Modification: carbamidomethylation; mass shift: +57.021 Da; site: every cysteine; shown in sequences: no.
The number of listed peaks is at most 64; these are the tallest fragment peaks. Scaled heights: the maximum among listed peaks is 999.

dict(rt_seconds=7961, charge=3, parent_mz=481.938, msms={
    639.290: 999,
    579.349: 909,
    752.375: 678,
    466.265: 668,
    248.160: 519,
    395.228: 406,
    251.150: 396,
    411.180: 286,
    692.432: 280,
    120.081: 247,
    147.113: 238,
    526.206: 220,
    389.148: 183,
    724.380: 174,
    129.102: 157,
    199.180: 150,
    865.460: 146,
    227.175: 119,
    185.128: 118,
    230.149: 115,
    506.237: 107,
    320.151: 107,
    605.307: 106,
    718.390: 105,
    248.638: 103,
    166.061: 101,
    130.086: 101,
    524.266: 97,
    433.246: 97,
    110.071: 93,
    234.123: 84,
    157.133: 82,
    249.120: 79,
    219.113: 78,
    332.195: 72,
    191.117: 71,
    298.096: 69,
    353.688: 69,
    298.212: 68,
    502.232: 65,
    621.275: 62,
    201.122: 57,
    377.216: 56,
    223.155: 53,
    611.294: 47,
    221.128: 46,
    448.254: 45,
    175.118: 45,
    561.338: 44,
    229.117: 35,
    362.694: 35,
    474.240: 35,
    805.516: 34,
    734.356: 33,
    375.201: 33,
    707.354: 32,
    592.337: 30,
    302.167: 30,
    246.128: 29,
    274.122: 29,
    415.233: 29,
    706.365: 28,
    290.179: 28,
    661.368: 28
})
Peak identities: 147.113 = y(1), 248.160 = y(2), 395.228 = y(3), 466.265 = y(4), 579.349 = y(5), 290.179 = y(5)^2, 692.432 = y(6), 805.516 = y(7), 251.150 = b(2), 411.180 = b(3), 524.266 = b(4), 639.290 = b(5), 320.151 = b(5)^2, 752.375 = b(6), 865.460 = b(7), 129.102 = y(1)-H2O, 130.086 = y(1)-NH3, 230.149 = y(2)-H2O, 377.216 = y(3)-H2O, 448.254 = y(4)-H2O, 561.338 = y(5)-H2O, 621.275 = b(5)-H2O, 223.155 = a(2), 611.294 = a(5), 724.380 = a(6), 157.133 = internal LA-CO, 185.128 = internal LA, 191.117 = internal AF-CO, 199.180 = internal IL-CO, 201.122 = internal LD-CO, 219.113 = internal AF, 221.128 = internal FT-CO, 227.175 = internal IL, 229.117 = internal LD, 246.128 = internal CL-CO, 249.120 = internal FT, 274.122 = internal CL, 298.096 = internal HC, 298.212 = internal LLA, 332.195 = internal LAF, 389.148 = internal CLD, 433.246 = internal LAFT, 502.232 = internal CLDI, 526.206 = internal HCLD, 110.071 = imm(H), 120.081 = imm(F)
ID: IHCLDILLAFTK [secure, 99%]
Modified residues: only the fixed ones | Elemental formula: C67H110N16O17S | Explained intensity: 89% | Backbone bonds with an ion: 10 of 11 | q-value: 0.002 | Observed mass: 1442.792 Da

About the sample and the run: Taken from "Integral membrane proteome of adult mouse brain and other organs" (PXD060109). In terms of species, the sample is from Mus musculus. Recorded for this sample: genotype: wild type; material: lung; extract: integral membrane fraction (carbonate-extracted); time: adult. Digestion enzyme: trypsin.